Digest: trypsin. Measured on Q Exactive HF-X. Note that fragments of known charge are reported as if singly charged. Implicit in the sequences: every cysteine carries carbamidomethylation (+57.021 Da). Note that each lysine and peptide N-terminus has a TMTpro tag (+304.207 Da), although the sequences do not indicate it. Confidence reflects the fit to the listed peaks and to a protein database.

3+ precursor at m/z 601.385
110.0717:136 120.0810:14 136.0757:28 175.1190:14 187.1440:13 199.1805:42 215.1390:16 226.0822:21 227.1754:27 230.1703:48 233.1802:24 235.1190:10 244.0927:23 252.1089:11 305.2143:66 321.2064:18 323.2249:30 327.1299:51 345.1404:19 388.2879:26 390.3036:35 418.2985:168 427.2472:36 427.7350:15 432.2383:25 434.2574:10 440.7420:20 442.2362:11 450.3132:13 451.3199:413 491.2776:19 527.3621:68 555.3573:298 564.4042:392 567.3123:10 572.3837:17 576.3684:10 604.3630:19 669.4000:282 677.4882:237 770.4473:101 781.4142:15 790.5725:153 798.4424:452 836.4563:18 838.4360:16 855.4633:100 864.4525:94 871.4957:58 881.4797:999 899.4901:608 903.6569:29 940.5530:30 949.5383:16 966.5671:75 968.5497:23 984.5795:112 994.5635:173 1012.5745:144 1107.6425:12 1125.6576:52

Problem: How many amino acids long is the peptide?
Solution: Residue count: 10.

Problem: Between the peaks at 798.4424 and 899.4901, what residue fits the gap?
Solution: Gap 101.0477: threonine (T), residue mass 101.0477.

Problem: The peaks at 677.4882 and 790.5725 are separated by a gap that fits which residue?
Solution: The distance between the peaks is 113.0843, which fits the residue mass of leucine or isoleucine (L/I), 113.0841.

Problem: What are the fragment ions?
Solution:
451.3199: y_1+ +K
564.4042: y_2+ +L
677.4882: y_3+ +L
790.5725: y_4+ +L
903.6569: y_5+ +I
418.2985: b_1+ +L
555.3573: b_2+ +H
669.4000: b_3+ +N
798.4424: b_4+ +E
899.4901: b_5+ +T
1012.5745: b_6+ +I
1125.6576: b_7+ +L
781.4142: b_4-NH3+
881.4797: b_5-H2O+
994.5635: b_6-H2O+
1107.6425: b_7-H2O+
390.3036: a_1+
527.3621: a_2+
770.4473: a_4+
871.4957: a_5+
984.5795: a_6+
187.1440: internal TI-CO
199.1805: internal IL-CO
215.1390: internal TI
226.0822: internal NE-H2O
227.1754: internal IL
244.0927: internal NE
252.1089: internal HN
327.1299: internal NET-H2O
345.1404: internal NET
110.0717: imm H
305.2143: cleaved tag

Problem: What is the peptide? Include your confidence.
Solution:
- LHNETILLLK	very high

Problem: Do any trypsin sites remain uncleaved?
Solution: None were missed.